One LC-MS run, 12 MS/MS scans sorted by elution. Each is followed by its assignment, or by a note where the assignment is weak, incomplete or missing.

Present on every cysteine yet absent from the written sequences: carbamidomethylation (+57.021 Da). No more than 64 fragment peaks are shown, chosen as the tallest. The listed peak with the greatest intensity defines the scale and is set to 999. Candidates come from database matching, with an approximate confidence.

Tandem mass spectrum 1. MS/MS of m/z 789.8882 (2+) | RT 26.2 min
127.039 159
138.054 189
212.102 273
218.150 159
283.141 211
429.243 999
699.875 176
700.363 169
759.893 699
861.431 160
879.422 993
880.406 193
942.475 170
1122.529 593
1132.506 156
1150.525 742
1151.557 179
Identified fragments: 429.243 [y4] | 879.422 [b7] | 1150.525 [b10] | 1122.529 [a10] | 212.102 [int(NP)] | 283.141 [int(ANP)] | 700.363 [y7] | 218.150 [y2] | 1132.506 [b10-H2O]
ID: CRITYANPSSPNAK
Reliability: toss-up
Observed mass: 1577.762 Da

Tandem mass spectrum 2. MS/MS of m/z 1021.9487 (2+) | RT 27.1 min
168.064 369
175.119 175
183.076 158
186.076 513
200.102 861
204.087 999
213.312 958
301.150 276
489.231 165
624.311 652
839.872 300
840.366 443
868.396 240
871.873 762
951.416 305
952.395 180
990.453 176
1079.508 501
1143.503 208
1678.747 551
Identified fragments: 200.102 [b2] | 871.873 [y14++] | 624.311 [y5] | 1678.747 [y14-CH4SO] | 1079.508 [y9-CH4SO] | 951.416 [y8-CH4SO] | 839.872 [y14-CH4SO++] | 301.150 [b3] | 1143.503 [y9] | 175.119 [y1] | 183.076 [b2-NH3]
ID: AQTPECNVKM(ox)EDASQYR
Reliability: very likely
Chemical formula: C82H131N25O32S2 | Precursor error: -0.2 ppm | Matched intensity: 54% | Observed mass: 2041.883 Da | Stretches of unproven order: A1-Q2, P4-V8, K9-D12, A13-Y16

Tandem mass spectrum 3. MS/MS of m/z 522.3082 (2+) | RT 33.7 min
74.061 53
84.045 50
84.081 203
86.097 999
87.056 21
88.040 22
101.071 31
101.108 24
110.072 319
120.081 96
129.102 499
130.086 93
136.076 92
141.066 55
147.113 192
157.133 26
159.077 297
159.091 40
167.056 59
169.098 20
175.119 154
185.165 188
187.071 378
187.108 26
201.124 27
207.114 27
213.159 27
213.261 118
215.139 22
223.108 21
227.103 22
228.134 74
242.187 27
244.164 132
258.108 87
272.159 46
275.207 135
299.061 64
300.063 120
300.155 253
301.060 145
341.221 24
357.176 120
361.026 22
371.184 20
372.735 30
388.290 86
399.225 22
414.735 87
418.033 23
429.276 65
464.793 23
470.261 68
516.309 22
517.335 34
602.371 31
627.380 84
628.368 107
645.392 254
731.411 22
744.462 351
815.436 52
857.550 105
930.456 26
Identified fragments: 86.097 [imm L/I] | 129.102 [y1-H2O] | 187.071 [b2] | 744.462 [y6] | 159.077 [a2] | 645.392 [y5] | 300.155 [b3] | 84.081 [imm K-NH3] | 147.113 [y1] | 185.165 [int(LV-CO)] | 275.207 [y2] | 357.176 [int(VQE)] | 628.368 [y5-NH3] | 857.550 [y7] | 130.086 [y1-NH3] | 258.108 [int(QE)] | 388.290 [y3] | 627.380 [y5-H2O] | 228.134 [int(VQ)] | 470.261 [int(LVQE)] | 429.276 [y7++] | 84.045 [imm E-H2O] | 272.159 [a3] | 517.335 [y4] | 101.071 [imm Q] | 372.735 [y6++] | 213.159 [int(LV)] | 242.187 [int(IK)] | 341.221 [int(LVQ)] | 101.108 [imm K] | 464.793 [y8++] | 399.225 [b4] | 88.040 [a1]
ID: DALVQEIKK
Reliability: near certain
Chemical formula: C46H82N12O15 | Precursor error: -0.4 ppm | Matched intensity: 72% | Observed mass: 1042.602 Da | Stretches of unproven order: none

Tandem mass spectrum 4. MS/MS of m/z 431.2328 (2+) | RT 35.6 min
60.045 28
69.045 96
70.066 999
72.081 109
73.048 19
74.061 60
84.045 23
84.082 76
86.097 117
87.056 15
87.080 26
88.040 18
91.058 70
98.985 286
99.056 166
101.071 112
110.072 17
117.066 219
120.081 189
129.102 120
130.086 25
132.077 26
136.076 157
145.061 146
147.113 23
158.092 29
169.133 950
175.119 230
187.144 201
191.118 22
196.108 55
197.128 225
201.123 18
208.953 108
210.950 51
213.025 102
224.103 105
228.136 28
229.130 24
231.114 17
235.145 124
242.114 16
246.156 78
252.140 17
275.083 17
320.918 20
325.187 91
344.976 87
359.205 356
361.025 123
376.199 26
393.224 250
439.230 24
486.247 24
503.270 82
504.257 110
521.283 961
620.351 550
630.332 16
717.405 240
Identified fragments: 70.066 [imm P] | 521.283 [y4] | 169.133 [int(PV-CO)] | 620.351 [y5] | 359.205 [y6++] | 393.224 [y3] | 717.405 [y6] | 175.119 [y1] | 197.128 [int(PV)] | 117.066 [a2] | 120.081 [imm F] | 145.061 [b2] | 101.071 [imm Q] | 504.257 [y4-NH3] | 72.081 [imm V] | 224.103 [b3-H2O] | 325.187 [int(PVQ)] | 503.270 [y4-H2O] | 246.156 [y2] | 158.092 [y1-NH3] | 60.045 [imm S] | 228.136 [int(VQ)] | 376.199 [y3-NH3] | 229.130 [y2-NH3] | 84.045 [imm Q-NH3] | 242.114 [b3]
ID: GSPVQFAR
Reliability: near certain
Chemical formula: C38H60N12O11 | Precursor error: +0.7 ppm | Matched intensity: 72% | Observed mass: 860.451 Da | Stretches of unproven order: G1-S2

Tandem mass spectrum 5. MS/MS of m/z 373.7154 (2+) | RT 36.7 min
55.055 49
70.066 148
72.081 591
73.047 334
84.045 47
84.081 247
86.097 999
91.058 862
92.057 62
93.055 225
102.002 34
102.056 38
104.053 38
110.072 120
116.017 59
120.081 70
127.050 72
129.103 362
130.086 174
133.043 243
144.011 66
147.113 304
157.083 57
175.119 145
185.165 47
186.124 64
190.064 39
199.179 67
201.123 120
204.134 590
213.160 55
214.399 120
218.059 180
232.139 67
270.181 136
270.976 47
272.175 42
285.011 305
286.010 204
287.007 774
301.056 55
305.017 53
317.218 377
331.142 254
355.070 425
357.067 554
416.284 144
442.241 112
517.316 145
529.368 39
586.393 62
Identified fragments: 86.097 [imm L/I] | 72.081 [imm V] | 204.134 [y2] | 317.218 [y3] | 129.103 [y1-H2O] | 147.113 [y1] | 331.142 [b3] | 84.081 [imm K-NH3] | 133.043 [a1] | 218.059 [b2] | 130.086 [y1-NH3] | 416.284 [y4] | 270.181 [int(GLV)] | 186.124 [y2-H2O] | 586.393 [y6] | 190.064 [a2] | 529.368 [y5]
ID: CGLVIGK
Reliability: near certain
Chemical formula: C32H59N9O9S | Precursor error: +0.8 ppm | Matched intensity: 46% | Observed mass: 745.416 Da | Stretches of unproven order: none

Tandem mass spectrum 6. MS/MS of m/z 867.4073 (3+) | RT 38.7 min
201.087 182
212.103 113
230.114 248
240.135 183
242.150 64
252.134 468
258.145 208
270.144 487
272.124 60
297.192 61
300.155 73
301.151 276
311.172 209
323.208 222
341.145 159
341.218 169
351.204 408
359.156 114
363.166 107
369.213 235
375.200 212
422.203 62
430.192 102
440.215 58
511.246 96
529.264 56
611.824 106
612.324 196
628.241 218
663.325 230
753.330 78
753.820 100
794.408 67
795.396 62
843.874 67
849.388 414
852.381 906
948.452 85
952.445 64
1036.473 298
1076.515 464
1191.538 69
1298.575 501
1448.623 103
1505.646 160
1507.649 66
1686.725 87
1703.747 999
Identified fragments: 1703.747 [y17] | 852.381 [y17++] | 270.144 [int(PAT)] | 252.134 [int(PAT-H2O)] | 1076.515 [y11] | 849.388 [y8] | 1036.473 [y21++] | 301.151 [y3-NH3] | 230.114 [int(ASA)] | 369.213 [int(PATV)] | 663.325 [y6] | 628.241 [int(PTGPCD)] | 375.200 [y4] | 311.172 [b4-H2O] | 258.145 [b3] | 240.135 [b3-H2O] | 201.087 [int(AE)] | 1505.646 [y15] | 359.156 [int(SAAE)] | 212.103 [int(ASA-H2O)] | 1448.623 [y14] | 511.246 [b6-H2O] | 1686.725 [y17-NH3] | 948.452 [y9] | 753.330 [y15++] | 1191.538 [y12] | 843.874 [y17-NH3++] | 952.445 [y19++] | 272.124 [int(AAE)] | 529.264 [b6]
ID: VASAAEPATVPTGPCDGAVGECKGNGK
Reliability: very likely
Chemical formula: C106H174N32O40S2 | Precursor error: -0.2 ppm | Matched intensity: 74% | Observed mass: 2599.200 Da | Stretches of unproven order: V1-S3, A4-E6, P7-A8, T9-V10, P11-T12, P14-C15, G17-A18, G20-E21, C22-K23, G24-K27

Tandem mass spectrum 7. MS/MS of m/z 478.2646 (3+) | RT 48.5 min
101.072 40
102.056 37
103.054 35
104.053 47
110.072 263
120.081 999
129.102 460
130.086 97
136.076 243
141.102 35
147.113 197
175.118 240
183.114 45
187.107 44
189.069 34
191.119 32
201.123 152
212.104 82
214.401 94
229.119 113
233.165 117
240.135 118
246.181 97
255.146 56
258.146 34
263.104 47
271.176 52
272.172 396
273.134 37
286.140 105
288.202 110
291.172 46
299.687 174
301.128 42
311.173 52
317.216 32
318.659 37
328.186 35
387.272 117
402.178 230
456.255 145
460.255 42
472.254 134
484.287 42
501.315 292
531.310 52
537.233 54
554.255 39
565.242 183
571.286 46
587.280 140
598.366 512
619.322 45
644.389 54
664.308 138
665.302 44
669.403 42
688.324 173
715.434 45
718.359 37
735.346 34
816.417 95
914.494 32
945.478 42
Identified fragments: 120.081 [imm F] | 129.102 [y1-H2O] | 147.113 [y1] | 472.254 [precursor-H2O+++] | 240.135 [b2-H2O] | 286.140 [b5++] | 246.181 [y2] | 130.086 [y1-NH3] | 644.389 [y6] | 531.310 [y5] | 571.286 [b5] | 715.434 [y7] | 460.255 [int(QFAL)] | 101.072 [imm Q] | 554.255 [b5-NH3] | 718.359 [b6] | 102.056 [imm E] | 328.186 [int(LDV)] | 258.146 [b2] | 317.216 [y3]
ID: KEQGQFALDVAVK
Reliability: near certain
Chemical formula: C64H105N17O20 | Precursor error: -0.1 ppm | Matched intensity: 35% | Observed mass: 1431.772 Da | Stretches of unproven order: K1-E2, Q3-Q5, D9-V10

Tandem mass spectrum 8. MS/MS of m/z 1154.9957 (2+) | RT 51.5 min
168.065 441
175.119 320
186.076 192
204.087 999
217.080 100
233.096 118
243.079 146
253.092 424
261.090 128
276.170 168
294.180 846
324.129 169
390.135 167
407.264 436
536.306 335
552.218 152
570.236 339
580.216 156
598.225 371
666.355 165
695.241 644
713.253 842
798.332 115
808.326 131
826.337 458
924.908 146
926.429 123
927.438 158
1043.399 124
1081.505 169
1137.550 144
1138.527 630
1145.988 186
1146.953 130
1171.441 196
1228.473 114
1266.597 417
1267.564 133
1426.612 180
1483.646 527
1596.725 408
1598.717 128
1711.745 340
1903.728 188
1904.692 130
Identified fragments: 294.180 [y2] | 713.253 [b6] | 695.241 [b6-H2O] | 1138.527 [y11] | 1483.646 [y15] | 826.337 [b7] | 407.264 [y3] | 253.092 [int(HD)] | 1266.597 [y13] | 1596.725 [y16] | 598.225 [b5] | 1711.745 [y17] | 570.236 [a5] | 536.306 [y4] | 1171.441 [b11] | 1145.988 [precursor-H2O++] | 1426.612 [y14] | 324.129 [int(AHD)] | 1081.505 [y10] | 276.170 [y2-H2O] | 390.135 [b3] | 580.216 [b5-H2O] | 243.079 [b2-H2O] | 924.908 [y18++] | 808.326 [b7-H2O] | 261.090 [b2] | 1043.399 [b9] | 233.096 [a2] | 1228.473 [b12] | 217.080 [int(SE)]
ID: EMEAHDLGCGAGGGTNSEEIFK
Reliability: near certain
Chemical formula: C94H145N27O37S2 | Precursor error: +1.4 ppm | Matched intensity: 73% | Observed mass: 2307.977 Da | Stretches of unproven order: E1-M2, G10-A11, G13-E18, F21-K22

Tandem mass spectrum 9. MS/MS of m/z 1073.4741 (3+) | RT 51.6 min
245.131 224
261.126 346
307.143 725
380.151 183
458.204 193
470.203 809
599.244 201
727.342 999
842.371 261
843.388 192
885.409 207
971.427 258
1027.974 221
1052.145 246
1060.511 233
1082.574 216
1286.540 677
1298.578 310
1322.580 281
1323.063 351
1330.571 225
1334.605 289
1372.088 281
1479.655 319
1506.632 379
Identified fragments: 727.342 [y5] | 470.203 [y3] | 307.143 [y2] | 1286.540 [y9] | 1506.632 [y11] | 261.126 [b2] | 1479.655 [y24++] | 1372.088 [y22++] | 1322.580 [y21++] | 842.371 [y6] | 971.427 [y7] | 1052.145 [precursor-CH4SO+++] | 885.409 [b16++] | 599.244 [y4] | 458.204 [b4-H2O]
ID: LM(ox)SQVSNAARPWSMHGYWEEDKEYCK
Reliability: very likely
Chemical formula: C140H204N38O44S3 | Precursor error: -1.6 ppm | Matched intensity: 72% | Observed mass: 3217.400 Da | Stretches of unproven order: L1-M2, S3-Q4, S6-H15, W18-E19, C25-K26

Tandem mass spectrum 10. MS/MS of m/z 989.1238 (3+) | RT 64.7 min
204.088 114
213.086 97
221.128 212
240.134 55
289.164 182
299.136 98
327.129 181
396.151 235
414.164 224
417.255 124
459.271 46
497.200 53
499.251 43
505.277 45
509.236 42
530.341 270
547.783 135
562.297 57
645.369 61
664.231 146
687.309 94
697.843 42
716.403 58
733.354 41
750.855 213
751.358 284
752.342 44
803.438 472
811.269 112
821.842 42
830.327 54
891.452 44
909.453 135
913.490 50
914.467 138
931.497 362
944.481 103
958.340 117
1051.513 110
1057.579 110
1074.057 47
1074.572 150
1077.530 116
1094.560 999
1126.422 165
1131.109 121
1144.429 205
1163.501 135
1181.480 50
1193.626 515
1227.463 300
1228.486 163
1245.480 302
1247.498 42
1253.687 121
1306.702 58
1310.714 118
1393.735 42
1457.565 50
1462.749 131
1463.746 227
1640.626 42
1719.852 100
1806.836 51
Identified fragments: 1094.560 [y10] | 1193.626 [y11] | 803.438 [y8] | 931.497 [y9] | 530.341 [y5] | 414.164 [int(PDNS)] | 289.164 [y3] | 327.129 [int(PDN)] | 1228.486 [b12-H2O] | 664.231 [b7-NH3] | 914.467 [y9-NH3] | 547.783 [y10++] | 417.255 [y4] | 1077.530 [y20++] | 1719.852 [y16] | 213.086 [int(PD)] | 645.369 [y6] | 1306.702 [y12] | 716.403 [y7] | 830.327 [b16++] | 913.490 [y9-H2O] | 1393.735 [y13]
ID: QDGGGEHMFSVTPDNSLVYQSADLKGGR
Reliability: very likely
Chemical formula: C125H193N37O45S | Precursor error: -5.9 ppm | Matched intensity: 49% | Observed mass: 2964.350 Da | Stretches of unproven order: Q1-M8, F9-T12, P13-N15, G26-R28

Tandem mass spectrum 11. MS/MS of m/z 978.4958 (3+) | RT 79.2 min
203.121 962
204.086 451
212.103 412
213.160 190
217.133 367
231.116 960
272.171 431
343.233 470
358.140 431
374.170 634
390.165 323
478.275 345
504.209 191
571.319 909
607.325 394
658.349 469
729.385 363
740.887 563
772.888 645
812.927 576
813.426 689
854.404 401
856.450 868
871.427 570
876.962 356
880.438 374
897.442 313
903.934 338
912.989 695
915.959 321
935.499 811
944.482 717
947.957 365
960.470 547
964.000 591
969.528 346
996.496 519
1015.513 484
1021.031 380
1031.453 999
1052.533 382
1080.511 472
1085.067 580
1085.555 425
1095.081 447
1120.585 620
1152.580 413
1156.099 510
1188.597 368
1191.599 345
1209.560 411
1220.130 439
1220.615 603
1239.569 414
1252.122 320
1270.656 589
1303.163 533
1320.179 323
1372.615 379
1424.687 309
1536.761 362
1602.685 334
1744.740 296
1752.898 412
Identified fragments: 203.121 [a2] | 231.116 [b2] | 772.888 [y13++] | 740.887 [y13-CH4SO++] | 960.470 [y16++] | 1220.130 [y23-CH4SO++] | 272.171 [y2] | 1152.580 [y20++] | 1052.533 [y18++] | 903.934 [y15++] | 1252.122 [y23++]
ID: MVVTGAAAEIALFDACNPREM(ox)TIAIPR
Reliability: very likely
Chemical formula: C126H209N35O39S3 | Precursor error: +1.6 ppm | Matched intensity: 19% | Observed mass: 2932.466 Da | Stretches of unproven order: M1-V2, V3-T4, G5-A7, A8-E9, I10-A11, F13-D14, A15-I25, P26-R27

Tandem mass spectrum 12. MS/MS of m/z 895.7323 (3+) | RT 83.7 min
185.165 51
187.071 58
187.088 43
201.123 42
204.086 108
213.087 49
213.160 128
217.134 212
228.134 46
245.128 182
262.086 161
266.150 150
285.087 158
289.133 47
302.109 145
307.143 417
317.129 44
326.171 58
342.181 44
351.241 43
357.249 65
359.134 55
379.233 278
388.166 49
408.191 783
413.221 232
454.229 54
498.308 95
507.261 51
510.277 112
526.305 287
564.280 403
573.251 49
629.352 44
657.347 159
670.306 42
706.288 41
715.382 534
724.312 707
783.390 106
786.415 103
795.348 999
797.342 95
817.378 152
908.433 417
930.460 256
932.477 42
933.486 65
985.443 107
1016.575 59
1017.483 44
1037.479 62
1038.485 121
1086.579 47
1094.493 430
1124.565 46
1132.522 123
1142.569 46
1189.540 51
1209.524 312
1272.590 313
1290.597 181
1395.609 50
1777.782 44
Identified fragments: 795.348 [y7] | 408.191 [y3] | 724.312 [y6] | 1094.493 [y10] | 307.143 [y2] | 908.433 [y8] | 564.280 [y5] | 1272.590 [b12-H2O] | 1209.524 [y11] | 526.305 [b5] | 379.233 [int(PPAI)] | 930.460 [b8] | 413.221 [b4] | 217.134 [a2] | 245.128 [b2] | 1290.597 [b12] | 262.086 [int(TC)] | 657.347 [b6] | 817.378 [b7] | 266.150 [int(PPA)] | 1132.522 [b10] | 510.277 [int(PPAIM)] | 498.308 [a5] | 1037.479 [y9] | 187.071 [int(GE)] | 359.134 [int(WDG)] | 507.261 [y4] | 1189.540 [b11] | 1395.609 [y12] | 573.251 [int(PAIMC)] | 388.166 [int(ACGV)] | 289.133 [y2-H2O] | 1017.483 [b9] | 629.352 [a6] | 342.181 [b3] | 1777.782 [b16] | 317.129 [int(CGV)] | 670.306 [int(PPAIMC)] | 201.123 [int(LS)]
ID: FPPAIMCLSDGTWDGEIACGVTCK
Reliability: near certain
Chemical formula: C115H177N29O37S4 | Precursor error: +0.3 ppm | Matched intensity: 78% | Observed mass: 2684.175 Da | Stretches of unproven order: F1-P2, C23-K24

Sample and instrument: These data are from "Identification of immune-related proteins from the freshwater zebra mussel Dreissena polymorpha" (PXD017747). Origin (species): Dreissena polymorpha. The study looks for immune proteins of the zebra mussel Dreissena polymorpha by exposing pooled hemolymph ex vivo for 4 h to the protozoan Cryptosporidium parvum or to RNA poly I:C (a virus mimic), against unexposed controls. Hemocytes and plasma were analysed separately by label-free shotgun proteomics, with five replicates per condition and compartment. The proteins underwent trypsin digestion. Mass spectrometer: Q Exactive HF.